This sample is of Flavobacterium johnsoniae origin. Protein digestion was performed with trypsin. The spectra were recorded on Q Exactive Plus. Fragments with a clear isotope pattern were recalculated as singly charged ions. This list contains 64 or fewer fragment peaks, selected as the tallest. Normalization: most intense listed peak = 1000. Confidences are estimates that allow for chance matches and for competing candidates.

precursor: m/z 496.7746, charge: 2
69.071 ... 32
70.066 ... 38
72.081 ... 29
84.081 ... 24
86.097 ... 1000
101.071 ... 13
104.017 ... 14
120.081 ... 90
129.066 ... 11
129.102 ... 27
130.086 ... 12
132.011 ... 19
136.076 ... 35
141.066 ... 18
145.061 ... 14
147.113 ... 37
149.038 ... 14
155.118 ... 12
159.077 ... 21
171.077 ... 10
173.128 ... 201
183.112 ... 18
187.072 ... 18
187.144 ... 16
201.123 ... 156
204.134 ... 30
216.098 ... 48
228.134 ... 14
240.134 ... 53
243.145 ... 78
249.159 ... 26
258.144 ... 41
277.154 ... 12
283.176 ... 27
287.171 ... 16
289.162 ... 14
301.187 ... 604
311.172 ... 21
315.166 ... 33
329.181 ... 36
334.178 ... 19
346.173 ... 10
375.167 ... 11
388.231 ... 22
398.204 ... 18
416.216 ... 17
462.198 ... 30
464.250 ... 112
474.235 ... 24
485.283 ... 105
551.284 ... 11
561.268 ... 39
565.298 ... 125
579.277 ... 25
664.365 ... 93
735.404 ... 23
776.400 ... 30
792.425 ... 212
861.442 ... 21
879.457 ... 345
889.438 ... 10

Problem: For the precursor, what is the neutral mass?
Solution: Taking the proton mass 1.00728 off the m/z and then multiplying by 2 gives 991.535 Da.

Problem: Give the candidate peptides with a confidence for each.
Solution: ISGAVTYPGK, probability 0.99

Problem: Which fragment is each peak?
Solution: 147.113 [y1]; 204.134 [y2]; 301.187 [y3]; 464.250 [y4]; 565.298 [y5]; 664.365 [y6]; 735.404 [y7]; 792.425 [y8]; 879.457 [y9]; 201.123 [b2]; 258.144 [b3]; 329.181 [b4]; 129.102 [y1-H2O]; 130.086 [y1-NH3]; 283.176 [y3-H2O]; 861.442 [y9-H2O]; 183.112 [b2-H2O]; 240.134 [b3-H2O]; 311.172 [b4-H2O]; 173.128 [a2]; 101.071 [int GA-CO]; 129.066 [int GA]; 145.061 [int SG]; 216.098 [int SGA]; 228.134 [int GAV]; 315.166 [int SGAV]; 70.066 [imm. P]; 72.081 [imm. V]; 84.081 [imm. K-NH3]; 86.097 [imm. L/I]; 136.076 [imm. Y]

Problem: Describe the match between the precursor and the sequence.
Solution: With a calculated m/z of 496.7742, the error comes to +0.8 ppm.

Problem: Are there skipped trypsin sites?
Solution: Count: 0.

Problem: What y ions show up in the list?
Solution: y1, y2, y3, y4, y5, y6, y7, y8 and y9.